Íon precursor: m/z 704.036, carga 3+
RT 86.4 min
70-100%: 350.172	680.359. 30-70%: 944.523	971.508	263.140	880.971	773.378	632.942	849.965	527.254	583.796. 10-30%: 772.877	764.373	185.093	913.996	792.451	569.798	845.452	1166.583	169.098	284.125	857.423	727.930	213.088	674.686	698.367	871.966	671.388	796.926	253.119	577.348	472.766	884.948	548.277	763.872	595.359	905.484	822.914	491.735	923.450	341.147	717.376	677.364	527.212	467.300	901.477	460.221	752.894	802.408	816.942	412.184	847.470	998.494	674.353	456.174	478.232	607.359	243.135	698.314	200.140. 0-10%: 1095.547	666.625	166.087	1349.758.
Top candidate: APDQDEIQRLPGLAKQPSF
Certainty: secure
Not ruled out: nothing close
Calculated mass: 2109.0855 Da | Intensity explained: 65% | Bonds covered: 17 of 18 | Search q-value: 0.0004 | Protein: Lysosomal protective protein (CTSA, P10619) | Protein positions: 29-47 | Taxon: Homo sapiens | Neutral mass: 2109.086 Da | Residues whose order the peaks leave open: G12-L13
Peak assignments:
166.087,y1
253.119,y2
350.172,y3
478.232,y4
677.364,y6
847.470,y8
944.523,y9
472.766,y9++
607.359,y11++
671.388,y12++
727.930,y13++
792.451,y14++
849.965,y15++
913.996,y16++
971.508,y17++
680.359,y18+++
169.098,b2
284.125,b3
412.184,b4
527.212,b5
527.254,b9++
1166.583,b10
583.796,b10++
717.376,b13++
752.894,b14++
816.942,b15++
880.971,b16++
460.221,y4-H2O
905.484,y16-NH3++
871.966,b16-H2O++
698.367,precursor-NH3+++
185.093,internal PS
200.140,internal AK
213.088,internal PD
243.135,internal EI
341.147,internal PDQ
456.174,internal PDQD
467.300,internal PGLAK
595.359,internal PGLAKQ

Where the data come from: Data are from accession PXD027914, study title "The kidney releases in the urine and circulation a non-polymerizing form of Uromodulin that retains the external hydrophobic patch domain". Taxonomy: Homo sapiens. Sample details: method: Orbitrap Fusion Lumos, chymotrypsin digest, EThcD. Proteins were proteolysed with chymotrypsin. Spectra were acquired by HCD fragmentation.